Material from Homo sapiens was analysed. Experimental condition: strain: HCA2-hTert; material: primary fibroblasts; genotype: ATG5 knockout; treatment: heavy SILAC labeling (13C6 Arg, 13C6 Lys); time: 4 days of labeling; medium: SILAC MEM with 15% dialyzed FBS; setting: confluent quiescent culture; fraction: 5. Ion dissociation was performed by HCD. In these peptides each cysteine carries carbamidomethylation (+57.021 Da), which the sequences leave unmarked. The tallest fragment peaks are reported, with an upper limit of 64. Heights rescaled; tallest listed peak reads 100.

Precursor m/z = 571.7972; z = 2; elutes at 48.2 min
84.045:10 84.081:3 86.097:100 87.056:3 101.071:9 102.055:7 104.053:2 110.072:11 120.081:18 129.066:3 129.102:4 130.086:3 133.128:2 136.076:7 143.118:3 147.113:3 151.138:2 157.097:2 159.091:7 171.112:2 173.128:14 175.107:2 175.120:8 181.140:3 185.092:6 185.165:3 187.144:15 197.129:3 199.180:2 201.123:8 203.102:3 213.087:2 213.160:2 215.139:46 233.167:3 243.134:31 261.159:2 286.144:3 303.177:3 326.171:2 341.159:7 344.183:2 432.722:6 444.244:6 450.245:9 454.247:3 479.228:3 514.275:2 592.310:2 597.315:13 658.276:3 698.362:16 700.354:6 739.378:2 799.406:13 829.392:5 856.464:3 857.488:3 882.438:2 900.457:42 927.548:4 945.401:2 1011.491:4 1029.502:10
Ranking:
1. LETTTFFQR, 99%
Mods: none; Precursor mass error: +2.7 ppm; Share of listed intensity explained: 67%; Bonds covered: 8 of 8; Source protein: UDP-glucose:glycoprotein glucosyltransferase 1 (UGGT1, Q9NYU2); Location: 660-668; Species: Homo sapiens; Measured neutral mass: 1141.580 Da; Stretches of unproven order: none
Fragment annotation: 84.045 is immonium E-H2O, 86.097 is immonium L/I, 101.071 is immonium Q, 102.055 is immonium E, 120.081 is immonium F, 175.107 is int TT-CO, 175.120 is y1, 185.092 is int TT-H2O, 203.102 is int TT, 215.139 is a2, 243.134 is b2, 303.177 is y2, 326.171 is b3-H2O, 344.183 is b3, 450.245 is y3, 597.315 is y4, 698.362 is y5, 799.406 is y6, 882.438 is y7-H2O, 900.457 is y7, 1011.491 is y8-H2O, 1029.502 is y8